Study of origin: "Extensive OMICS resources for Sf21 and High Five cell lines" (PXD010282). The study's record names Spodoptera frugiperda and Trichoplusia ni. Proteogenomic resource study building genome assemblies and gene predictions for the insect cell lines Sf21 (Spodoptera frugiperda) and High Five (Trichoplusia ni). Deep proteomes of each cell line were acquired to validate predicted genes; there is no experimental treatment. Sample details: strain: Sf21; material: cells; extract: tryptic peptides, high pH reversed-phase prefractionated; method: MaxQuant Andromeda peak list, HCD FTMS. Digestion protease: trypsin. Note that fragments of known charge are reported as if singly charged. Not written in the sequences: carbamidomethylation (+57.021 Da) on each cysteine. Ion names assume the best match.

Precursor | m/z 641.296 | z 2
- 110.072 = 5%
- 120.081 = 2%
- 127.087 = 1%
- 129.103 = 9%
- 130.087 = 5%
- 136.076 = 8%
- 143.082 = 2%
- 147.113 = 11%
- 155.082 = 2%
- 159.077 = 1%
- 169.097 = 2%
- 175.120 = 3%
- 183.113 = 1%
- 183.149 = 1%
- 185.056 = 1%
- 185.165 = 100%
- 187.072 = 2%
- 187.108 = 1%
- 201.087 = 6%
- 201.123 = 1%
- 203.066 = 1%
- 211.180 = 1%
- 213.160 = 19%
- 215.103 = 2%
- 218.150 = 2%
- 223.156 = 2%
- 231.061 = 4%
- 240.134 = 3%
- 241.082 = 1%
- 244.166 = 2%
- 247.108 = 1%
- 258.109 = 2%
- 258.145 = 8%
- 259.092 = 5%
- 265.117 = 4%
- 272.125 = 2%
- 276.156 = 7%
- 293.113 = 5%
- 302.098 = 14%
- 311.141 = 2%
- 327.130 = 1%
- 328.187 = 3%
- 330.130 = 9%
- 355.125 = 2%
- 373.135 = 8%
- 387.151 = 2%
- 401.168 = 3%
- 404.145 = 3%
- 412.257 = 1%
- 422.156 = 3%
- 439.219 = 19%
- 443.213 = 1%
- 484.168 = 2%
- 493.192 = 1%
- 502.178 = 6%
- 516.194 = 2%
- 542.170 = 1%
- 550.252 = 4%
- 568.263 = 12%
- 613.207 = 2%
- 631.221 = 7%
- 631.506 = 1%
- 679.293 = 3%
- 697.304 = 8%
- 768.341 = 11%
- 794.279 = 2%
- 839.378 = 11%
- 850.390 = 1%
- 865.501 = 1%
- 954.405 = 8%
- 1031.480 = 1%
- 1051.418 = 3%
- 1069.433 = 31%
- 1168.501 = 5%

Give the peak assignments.
y1 +K (147.113), y2 +E (276.156), y3 +Y (439.219), y4 +E (568.263), y5 +E (697.304), y6 +A (768.341), y7 +A (839.378), y8 +D (954.405), y9 +D (1069.433), y10 +V (1168.501), b2 +LV (213.160), b3 +D (328.187), b4 +D (443.213), y1-H2O (129.103), y1-NH3 (130.087), y2-H2O (258.145), y4-H2O (550.252), y5-H2O (679.293), y9-H2O (1051.418), a2 (185.165), int. AA (143.082), int. DA-CO (159.077), int. DA (187.072), int. VD-CO (187.108), int. AE (201.087), int. DD-CO (203.066), int. VD (215.103), int. DD (231.061), int. EE-H2O (241.082), int. DAA (258.109), int. EE (259.092), int. EY-CO (265.117), int. AAE (272.125), int. EY (293.113), int. DDA (302.098), int. VDD (330.130), int. DDAA (373.135), int. DAAE (387.151), int. VDDA (401.168), int. EEY-H2O (404.145), int. EEY (422.156), int. AEEY (493.192), Y immonium (136.076)

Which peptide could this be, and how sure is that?
LVDDAAEEYEK [confident, 99%]

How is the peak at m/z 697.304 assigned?
The peak at m/z 697.304 belongs to y5, i.e. the last 5 residues (EEYEK), charge 1+.

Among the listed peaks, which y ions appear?
y1, y2, y3, y4, y5, y6, y7, y8, y9 and y10.

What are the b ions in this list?
b2, b3 and b4.

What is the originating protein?
GPN-loop GTPase 1 (SFRICE_002450, A0A2H1V049, Spodoptera frugiperda), residues 731 to 741 (not unique: other genes encoding it, 1).